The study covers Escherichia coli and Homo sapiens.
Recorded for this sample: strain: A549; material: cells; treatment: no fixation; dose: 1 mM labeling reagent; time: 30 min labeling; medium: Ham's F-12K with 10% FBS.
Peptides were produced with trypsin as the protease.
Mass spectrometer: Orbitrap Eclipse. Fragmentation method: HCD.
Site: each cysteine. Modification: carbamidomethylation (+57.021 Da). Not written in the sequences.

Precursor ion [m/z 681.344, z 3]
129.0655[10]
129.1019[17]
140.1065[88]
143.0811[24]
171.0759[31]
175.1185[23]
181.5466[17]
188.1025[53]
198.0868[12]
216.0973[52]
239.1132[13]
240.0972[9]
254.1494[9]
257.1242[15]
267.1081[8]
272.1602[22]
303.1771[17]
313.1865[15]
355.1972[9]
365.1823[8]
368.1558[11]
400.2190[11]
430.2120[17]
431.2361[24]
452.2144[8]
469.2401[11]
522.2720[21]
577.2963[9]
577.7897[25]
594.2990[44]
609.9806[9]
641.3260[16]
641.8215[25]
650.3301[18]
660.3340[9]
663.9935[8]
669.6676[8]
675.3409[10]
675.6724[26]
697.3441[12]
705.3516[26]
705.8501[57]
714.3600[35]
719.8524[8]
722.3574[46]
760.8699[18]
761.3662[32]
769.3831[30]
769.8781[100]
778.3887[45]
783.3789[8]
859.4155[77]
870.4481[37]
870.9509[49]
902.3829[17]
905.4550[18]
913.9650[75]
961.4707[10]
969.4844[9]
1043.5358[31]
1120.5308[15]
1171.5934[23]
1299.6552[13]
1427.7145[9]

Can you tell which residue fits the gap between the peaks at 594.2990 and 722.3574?
For a gap of 128.0584, the match is glutamine (Q), with residue mass 128.0586.

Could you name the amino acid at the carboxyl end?
R, that is, arginine.

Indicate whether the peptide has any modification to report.
Yes, this peptide carries propionylation on K4 and propionylation on K9.

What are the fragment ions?
175.1185	y1
303.1771	y2
431.2361	y3
594.2990	y4
722.3574	y5
859.4155	y6
430.2120	y6^2+
1043.5358	y7
522.2720	y7^2+
1171.5934	y8
1299.6552	y9
650.3301	y9^2+
1427.7145	y10
714.3600	y10^2+
778.3887	y11^2+
870.4481	y12^2+
913.9650	y13^2+
216.0973	b2
577.7897	y8-NH3^2+
641.8215	y9-NH3^2+
705.8501	y10-NH3^2+
769.8781	y11-NH3^2+
905.4550	y13-NH3^2+
198.0868	b2-H2O
469.2401	b4-H2O
188.1025	a2
675.3409	p-H2O^3+
675.6724	p-NH3^3+
254.1494	internal SK(prop)-H2O
257.1242	internal QQ
272.1602	internal SK(prop)
313.1865	internal K(prop)Q
400.2190	internal SK(prop)Q
870.9509	y12^2+ isotope

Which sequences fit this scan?
NTSK(prop)QQQQK(prop)HQYQQR
Match confidence: good

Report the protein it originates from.
Eukaryotic translation initiation factor 3 subunit H (EIF3H, O15372, Homo sapiens), residues 266 to 280.

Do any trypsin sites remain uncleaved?
The peptide contains none.

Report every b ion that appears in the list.
b2.